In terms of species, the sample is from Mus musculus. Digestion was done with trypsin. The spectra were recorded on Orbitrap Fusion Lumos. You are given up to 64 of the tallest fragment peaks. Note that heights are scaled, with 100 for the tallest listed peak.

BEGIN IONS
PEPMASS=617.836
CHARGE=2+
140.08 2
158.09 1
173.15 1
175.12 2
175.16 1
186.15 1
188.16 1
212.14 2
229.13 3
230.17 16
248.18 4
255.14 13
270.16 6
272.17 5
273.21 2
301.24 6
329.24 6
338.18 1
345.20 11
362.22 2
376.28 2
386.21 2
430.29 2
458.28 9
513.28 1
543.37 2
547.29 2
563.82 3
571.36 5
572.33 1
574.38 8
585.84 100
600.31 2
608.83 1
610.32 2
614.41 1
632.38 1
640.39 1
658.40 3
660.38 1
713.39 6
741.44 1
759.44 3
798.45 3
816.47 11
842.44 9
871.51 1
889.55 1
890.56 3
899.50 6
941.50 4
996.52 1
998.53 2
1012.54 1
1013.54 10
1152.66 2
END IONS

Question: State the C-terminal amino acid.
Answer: R (arginine).

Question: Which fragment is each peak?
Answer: 175.12 (y1) | 272.17 (y2) | 329.24 (b1) | 458.28 (b2) | 571.36 (b3) | 658.40 (b4) | 759.44 (b5) | 816.47 (b6) | 158.09 (y1-NH3) | 255.14 (y2-NH3) | 513.28 (y5-CH4SO) | 600.31 (y6-CH4SO) | 713.39 (y7-CH4SO) | 842.44 (y8-CH4SO) | 640.39 (b4-H2O) | 741.44 (b5-H2O) | 798.45 (b6-H2O) | 899.50 (b7-CH4SO) | 301.24 (a1) | 430.29 (a2) | 543.37 (a3) | 585.84 (parent-CH4SO++) | 608.83 (parent-H2O++) | 230.17 (intact tag)

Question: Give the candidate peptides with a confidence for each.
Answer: (+229.16)-VELSTGM(+15.99)PR 99%